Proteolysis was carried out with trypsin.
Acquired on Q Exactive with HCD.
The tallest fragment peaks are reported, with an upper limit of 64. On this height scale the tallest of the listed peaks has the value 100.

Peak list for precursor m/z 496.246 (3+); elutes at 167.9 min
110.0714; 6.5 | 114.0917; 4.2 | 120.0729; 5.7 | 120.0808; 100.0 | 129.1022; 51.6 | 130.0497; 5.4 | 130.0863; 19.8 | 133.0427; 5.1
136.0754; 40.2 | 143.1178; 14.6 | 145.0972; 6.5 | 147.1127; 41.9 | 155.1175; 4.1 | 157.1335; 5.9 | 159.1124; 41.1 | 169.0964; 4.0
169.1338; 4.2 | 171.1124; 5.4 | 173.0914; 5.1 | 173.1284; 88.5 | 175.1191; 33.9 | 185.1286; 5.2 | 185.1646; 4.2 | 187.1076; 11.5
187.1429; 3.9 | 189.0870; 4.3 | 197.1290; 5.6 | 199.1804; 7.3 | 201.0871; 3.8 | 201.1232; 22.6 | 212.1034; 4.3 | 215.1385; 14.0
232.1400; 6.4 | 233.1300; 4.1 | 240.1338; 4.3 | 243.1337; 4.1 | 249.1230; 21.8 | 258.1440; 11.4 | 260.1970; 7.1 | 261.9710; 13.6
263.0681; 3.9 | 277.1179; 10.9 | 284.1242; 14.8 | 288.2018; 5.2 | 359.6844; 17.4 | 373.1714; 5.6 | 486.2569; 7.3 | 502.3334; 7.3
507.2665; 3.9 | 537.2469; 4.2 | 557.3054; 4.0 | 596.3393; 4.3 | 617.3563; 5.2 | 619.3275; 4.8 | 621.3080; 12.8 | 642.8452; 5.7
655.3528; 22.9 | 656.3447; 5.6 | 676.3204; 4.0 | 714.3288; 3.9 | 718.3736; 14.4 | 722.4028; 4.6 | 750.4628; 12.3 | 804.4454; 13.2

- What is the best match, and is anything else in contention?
  ISGLDPADPNFQGR
Posterior probability: 99%
Not ruled out: none close

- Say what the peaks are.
  120.0808 immonium F, 173.1284 a2, 175.1191 y1, 201.1232 b2, 232.1400 y2, 240.1338 b3-H2O, 258.1440 b3, 284.1242 int. DPA, 359.6844 y6²⁺, 373.1714 int. SGLD, 486.2569 b5, 507.2665 y4, 621.3080 y5

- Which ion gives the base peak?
  m/z 120.0808 is immonium F: the immonium ion of phenylalanine.

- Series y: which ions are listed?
  y1, y2, y4, y5 and y6.

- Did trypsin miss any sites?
  It has none.